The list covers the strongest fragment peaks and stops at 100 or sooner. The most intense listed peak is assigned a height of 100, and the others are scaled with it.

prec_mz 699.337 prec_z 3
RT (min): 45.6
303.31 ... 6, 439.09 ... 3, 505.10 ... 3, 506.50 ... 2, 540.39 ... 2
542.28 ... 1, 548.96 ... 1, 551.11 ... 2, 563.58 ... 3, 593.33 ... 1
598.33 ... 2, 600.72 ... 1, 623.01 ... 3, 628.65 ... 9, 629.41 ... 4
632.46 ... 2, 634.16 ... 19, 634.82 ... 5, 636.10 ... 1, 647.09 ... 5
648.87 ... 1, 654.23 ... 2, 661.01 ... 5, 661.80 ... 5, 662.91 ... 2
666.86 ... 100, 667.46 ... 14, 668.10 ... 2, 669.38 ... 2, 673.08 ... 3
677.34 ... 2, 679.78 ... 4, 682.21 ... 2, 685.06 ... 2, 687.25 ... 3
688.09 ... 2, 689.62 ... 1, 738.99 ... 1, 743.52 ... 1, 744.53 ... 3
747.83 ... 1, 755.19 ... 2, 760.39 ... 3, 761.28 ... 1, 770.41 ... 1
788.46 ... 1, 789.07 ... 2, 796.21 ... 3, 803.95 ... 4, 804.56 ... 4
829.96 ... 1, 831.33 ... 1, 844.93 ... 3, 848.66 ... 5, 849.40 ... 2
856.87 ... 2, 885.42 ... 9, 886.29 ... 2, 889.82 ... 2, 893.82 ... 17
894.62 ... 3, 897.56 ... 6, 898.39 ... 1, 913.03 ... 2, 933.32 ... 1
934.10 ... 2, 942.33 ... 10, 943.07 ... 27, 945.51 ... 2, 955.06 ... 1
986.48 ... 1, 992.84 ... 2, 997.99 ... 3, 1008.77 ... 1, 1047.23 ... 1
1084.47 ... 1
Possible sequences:
1. IVNYSRAS[Phospho]INS[Phospho]LLSDKR 0.80
2. IVNYS[Phospho]RASINS[Phospho]LLSDKR 0.10
3. IVNYSRAS[Phospho]INSLLS[Phospho]DKR 0.05
The doubt is over which residue is modified.
Protein: Copper-transporting ATPase 1 (Atp7a, Q64430) | Residues: 1447-1463
Fragment annotation, assuming the first: 303.31: y2; 505.10: y4; 760.39: y12^2; 803.95: y13^2; 885.42: y14^2; 942.33: y15^2; 628.65: y15^3; 897.56: b15^2; 893.82: y15-H3PO4^2; 551.11: b10-H3PO4^2; 634.16: b11-H3PO4^2; 848.66: b15-H3PO4^2; 666.86: precursor-H3PO4^3

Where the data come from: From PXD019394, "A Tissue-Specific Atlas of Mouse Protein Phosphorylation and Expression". Sample source (organism): Mus musculus. Sample details: run type: fraction series; material: testis; extract: phosphopeptides, SCX-IMAC enrichment; fraction: 9. For digestion, trypsin was used. Instrument: LTQ Orbitrap; fragmentation: CID. Fragments were measured at unit resolution, so match them within 0.5 m/z.